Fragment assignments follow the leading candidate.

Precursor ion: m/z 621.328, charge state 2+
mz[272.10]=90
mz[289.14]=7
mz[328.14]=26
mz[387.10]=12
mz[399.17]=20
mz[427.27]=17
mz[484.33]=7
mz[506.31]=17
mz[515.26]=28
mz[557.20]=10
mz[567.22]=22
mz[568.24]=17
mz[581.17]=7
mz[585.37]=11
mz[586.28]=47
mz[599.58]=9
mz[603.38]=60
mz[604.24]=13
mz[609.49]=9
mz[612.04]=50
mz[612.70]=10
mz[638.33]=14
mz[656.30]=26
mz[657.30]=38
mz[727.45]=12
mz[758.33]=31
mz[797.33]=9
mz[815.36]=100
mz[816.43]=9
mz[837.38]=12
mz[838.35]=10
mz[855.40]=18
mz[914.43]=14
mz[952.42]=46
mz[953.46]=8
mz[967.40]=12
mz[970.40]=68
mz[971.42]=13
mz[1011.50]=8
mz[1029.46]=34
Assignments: y2 = 272.10, y3 = 387.10, y4 = 515.26, y5 = 586.28, y6 = 657.30, y7 = 758.33, y8 = 815.36, y9 = 914.43, y10 = 1029.46, b3 = 328.14, b4 = 427.27, b5 = 484.33, b6 = 585.37, b7 = 656.30, b8 = 727.45, b9 = 855.40, b10 = 970.40, y8-H2O = 797.33, b6-H2O = 567.22, b7-H2O = 638.33, b9-H2O = 837.38, b10-H2O = 952.42, a4 or y8-H2O++ = 399.17, precursor-H2O++ = 612.04, y8 13C = 816.43, b10 13C = 971.42
Peptide call: LVDVGTAAQDPR
Confidence: high, 99%
Chemical formula: C52H88N16O19
Explained intensity: 80%
Cleavages seen: 9 of 11
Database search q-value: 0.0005
Precursor neutral mass: 1240.641 Da

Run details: The proteins underwent trypsin digestion. MS instrument: LTQ Orbitrap Velos | fragmentation: CID. Fragment m/z values are accurate only to about 0.5.